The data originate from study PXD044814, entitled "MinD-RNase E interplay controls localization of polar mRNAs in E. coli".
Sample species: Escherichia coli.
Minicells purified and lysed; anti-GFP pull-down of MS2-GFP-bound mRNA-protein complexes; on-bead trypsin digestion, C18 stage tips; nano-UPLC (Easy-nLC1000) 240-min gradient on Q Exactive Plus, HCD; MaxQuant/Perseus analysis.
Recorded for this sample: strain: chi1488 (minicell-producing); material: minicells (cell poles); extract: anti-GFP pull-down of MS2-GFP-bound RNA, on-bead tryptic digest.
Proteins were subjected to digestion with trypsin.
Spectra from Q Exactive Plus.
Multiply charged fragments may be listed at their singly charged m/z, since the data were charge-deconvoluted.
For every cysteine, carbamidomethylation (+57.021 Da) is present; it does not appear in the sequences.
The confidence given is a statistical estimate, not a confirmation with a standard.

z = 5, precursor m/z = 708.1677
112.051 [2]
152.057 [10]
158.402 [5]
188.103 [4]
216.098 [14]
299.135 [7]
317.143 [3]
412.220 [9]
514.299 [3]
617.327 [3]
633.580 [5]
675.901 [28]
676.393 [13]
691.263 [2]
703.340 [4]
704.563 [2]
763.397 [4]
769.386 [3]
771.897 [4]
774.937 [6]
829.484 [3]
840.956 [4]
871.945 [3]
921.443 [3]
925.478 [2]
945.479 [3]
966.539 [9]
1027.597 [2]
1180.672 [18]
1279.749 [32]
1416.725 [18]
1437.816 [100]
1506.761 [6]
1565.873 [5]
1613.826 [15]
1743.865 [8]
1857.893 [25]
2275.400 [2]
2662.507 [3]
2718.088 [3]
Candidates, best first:
1. NTTIPTKHSQVFSTAEDNQSAVTIHVLQGERK (highly likely, 90%)
Formula: C151H246N46O52
Monoisotopic mass: 3535.8019 Da
Matched intensity: 74%
Precursor neutral mass: 3535.802 Da
Fragment matches:
112.051 [2] unknown
152.057 [10] unknown
158.402 [5] unknown
188.103 [4] a2+
216.098 [14] b2+
299.135 [7] b3-H2O+
317.143 [3] b3+
412.220 [9] b4-H2O+
514.299 [3] unknown
617.327 [3] y5+
633.580 [5] unknown
675.901 [28] y12++
676.393 [13] unknown
691.263 [2] unknown
703.340 [4] unknown
704.563 [2] p-H2O^5
763.397 [4] b14-NH3++
769.386 [3] unknown
771.897 [4] b14++
774.937 [6] y14-NH3++
829.484 [3] y7+
840.956 [4] unknown
871.945 [3] b16++
921.443 [3] unknown
925.478 [2] unknown
945.479 [3] unknown
966.539 [9] y8+
1027.597 [2] unknown
1180.672 [18] y10+
1279.749 [32] y11+
1416.725 [18] unknown
1437.816 [100] y13+
1506.761 [6] unknown
1565.873 [5] y14+
1613.826 [15] b15+
1743.865 [8] unknown
1857.893 [25] b17+
2275.400 [2] unknown
2662.507 [3] unknown
2718.088 [3] unknown